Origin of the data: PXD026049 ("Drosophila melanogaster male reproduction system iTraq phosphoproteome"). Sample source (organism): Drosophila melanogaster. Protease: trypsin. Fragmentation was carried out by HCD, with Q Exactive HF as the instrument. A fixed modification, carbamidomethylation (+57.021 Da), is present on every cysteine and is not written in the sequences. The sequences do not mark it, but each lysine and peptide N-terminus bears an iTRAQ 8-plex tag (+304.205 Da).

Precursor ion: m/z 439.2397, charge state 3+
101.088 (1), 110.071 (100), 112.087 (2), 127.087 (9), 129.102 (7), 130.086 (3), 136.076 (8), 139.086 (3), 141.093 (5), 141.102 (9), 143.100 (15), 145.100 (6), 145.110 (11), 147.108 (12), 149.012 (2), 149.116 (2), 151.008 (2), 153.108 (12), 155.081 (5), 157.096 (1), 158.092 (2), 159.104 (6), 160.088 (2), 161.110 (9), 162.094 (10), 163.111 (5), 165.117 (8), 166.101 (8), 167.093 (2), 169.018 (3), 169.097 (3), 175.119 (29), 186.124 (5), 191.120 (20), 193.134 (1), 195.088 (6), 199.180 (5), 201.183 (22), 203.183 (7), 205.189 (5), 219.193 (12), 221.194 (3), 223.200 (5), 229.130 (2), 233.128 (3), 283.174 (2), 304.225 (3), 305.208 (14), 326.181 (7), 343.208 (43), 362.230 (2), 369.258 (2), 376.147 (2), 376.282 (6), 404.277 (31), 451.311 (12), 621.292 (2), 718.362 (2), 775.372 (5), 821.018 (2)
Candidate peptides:
1. VHGPYDPAR	99%
PTMs: only the fixed ones | Formula: C52[13C]7H90N17[15N]O16 | Calculated monoisotopic mass: 1314.6987 Da | Precursor mass error: -1.1 ppm | Explained intensity: 52% | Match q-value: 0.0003 | Order not fixed by the main ion series: Y5-D6, P7-A8
Interpreted peaks: 110.071 -> H immonium; 112.087 -> R-17 immonium; 127.087 -> int(GP-28); 136.076 -> Y immonium; 141.102 -> int(PA-28); 155.081 -> int(GP); 158.092 -> y1-17; 167.093 -> int(HG-28); 169.097 -> int(PA); 175.119 -> y1; 195.088 -> int(HG); 229.130 -> y2-17; 326.181 -> y3-17; 343.208 -> y3; 376.147 -> int(PYD); 376.282 -> a1; 404.277 -> b1; 621.292 -> y5; 718.362 -> y6; 775.372 -> y7